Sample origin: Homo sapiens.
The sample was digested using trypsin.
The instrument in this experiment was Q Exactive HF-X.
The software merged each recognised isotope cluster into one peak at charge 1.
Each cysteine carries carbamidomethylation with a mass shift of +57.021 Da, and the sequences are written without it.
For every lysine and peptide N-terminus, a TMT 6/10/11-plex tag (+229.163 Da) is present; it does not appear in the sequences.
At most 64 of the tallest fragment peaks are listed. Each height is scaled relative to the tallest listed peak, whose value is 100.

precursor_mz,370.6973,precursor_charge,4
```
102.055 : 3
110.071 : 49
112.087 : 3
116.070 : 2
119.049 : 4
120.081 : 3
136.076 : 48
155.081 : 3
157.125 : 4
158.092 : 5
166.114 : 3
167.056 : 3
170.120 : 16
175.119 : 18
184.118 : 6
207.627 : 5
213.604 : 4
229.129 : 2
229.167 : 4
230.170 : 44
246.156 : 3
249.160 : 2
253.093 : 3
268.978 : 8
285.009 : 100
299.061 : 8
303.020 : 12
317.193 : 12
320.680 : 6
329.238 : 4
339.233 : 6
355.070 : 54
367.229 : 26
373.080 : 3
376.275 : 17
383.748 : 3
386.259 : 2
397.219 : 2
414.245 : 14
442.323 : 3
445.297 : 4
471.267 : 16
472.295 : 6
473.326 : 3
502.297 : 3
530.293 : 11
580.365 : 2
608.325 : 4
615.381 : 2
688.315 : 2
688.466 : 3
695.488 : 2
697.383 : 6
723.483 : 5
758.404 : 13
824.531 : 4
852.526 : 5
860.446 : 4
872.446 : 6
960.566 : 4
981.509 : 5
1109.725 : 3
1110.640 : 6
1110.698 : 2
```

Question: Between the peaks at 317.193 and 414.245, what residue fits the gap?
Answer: Observed difference: 97.052. Matching residue: proline (P). Residue mass: 97.053.

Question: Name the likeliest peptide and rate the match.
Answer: {"HYLDNHGPAAR": "99%"}

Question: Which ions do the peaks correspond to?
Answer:
110.071,imm. H
136.076,imm. Y
230.170,cleaved tag
367.229,b1
175.119,y1
471.267,y5
414.245,y4
758.404,b4
317.193,y3
530.293,b2
339.233,a1
872.446,b5
184.118,b1++
207.627,y4++
158.092,y1-NH3
608.325,y6
246.156,y2
502.297,a2
112.087,imm. R-NH3
229.129,y2-NH3
615.381,a3
397.219,y4-NH3

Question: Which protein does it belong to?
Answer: Lysophospholipase D GDPD3 (GDPD3, Q7L5L3), residues 306 to 316.